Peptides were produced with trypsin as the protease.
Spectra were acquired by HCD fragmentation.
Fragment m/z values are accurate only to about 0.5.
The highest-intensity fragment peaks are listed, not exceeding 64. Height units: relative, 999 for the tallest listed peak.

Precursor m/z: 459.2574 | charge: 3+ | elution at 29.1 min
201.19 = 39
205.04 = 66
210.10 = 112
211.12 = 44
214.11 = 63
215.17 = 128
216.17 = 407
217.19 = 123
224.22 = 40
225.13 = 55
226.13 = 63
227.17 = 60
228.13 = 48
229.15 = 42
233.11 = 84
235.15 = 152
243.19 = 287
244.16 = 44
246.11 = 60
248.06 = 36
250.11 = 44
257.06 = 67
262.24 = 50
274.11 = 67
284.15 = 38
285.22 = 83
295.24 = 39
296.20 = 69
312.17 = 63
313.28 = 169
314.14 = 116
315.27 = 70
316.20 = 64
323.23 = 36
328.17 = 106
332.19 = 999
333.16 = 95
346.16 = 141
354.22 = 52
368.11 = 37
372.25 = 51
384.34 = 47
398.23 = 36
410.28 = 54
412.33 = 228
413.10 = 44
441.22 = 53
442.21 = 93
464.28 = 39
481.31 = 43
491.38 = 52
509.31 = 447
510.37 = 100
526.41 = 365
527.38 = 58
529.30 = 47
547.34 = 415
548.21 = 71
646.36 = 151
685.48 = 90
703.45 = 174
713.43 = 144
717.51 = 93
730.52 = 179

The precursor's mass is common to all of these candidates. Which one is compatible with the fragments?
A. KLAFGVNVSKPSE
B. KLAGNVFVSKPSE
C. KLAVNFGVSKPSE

Answer: C (KLAVNFGVSKPSE). Matches among the b and y ions: 8 for A, 8 for B and 11 for C.

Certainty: high, 99%
Fragment ions: b2-H2O at 224.22 | y2 at 235.15 | a3 at 285.22 | b3-H2O at 295.24 | b3-NH3 at 296.20 | b3 at 313.28 | y3 at 332.19 | b4 at 412.33 | y4-H2O at 442.21 | b5-NH3 at 509.31 | b5-NH3 M+1 at 510.37 | b5 at 526.41 | b5 M+1 at 527.38 | y5-H2O at 529.30 | y5 at 547.34 | y5 M+1 at 548.21 | y6 at 646.36 | y7 at 703.45 | b7-NH3 at 713.43 | b7 at 730.52